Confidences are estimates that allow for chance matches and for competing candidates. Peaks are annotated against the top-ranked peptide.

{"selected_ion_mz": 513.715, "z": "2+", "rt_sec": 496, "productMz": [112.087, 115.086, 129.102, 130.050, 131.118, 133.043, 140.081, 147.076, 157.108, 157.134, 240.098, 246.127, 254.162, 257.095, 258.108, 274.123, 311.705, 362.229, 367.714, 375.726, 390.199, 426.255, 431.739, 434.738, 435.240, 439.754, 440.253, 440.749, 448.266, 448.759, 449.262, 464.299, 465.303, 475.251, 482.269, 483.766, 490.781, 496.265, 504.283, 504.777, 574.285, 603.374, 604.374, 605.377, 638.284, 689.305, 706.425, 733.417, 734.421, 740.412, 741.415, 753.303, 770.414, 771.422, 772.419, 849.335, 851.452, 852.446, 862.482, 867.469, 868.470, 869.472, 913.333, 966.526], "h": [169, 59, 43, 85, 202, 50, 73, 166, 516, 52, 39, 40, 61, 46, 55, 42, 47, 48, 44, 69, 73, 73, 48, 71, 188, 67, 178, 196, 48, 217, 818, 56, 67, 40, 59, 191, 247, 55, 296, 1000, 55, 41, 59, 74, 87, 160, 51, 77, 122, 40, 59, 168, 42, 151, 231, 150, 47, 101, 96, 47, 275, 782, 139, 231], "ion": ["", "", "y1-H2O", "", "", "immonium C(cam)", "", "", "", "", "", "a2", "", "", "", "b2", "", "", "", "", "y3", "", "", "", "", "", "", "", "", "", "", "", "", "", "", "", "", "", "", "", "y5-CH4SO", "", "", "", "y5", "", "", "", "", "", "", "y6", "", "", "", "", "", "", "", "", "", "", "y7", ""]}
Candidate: LC(+57.02)DTM(+15.99)NEK (prob. 0.70)
Observed mass: 1025.415 Da

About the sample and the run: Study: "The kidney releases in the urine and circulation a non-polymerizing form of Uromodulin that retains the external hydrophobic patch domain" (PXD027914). Sample species: Homo sapiens. Recorded for this sample: material: urine; method: Orbitrap Exploris 480, FAIMS 3 compensation voltages, 180 min gradient. Proteins were digested with trypsin. Note that fragmentation was by HCD.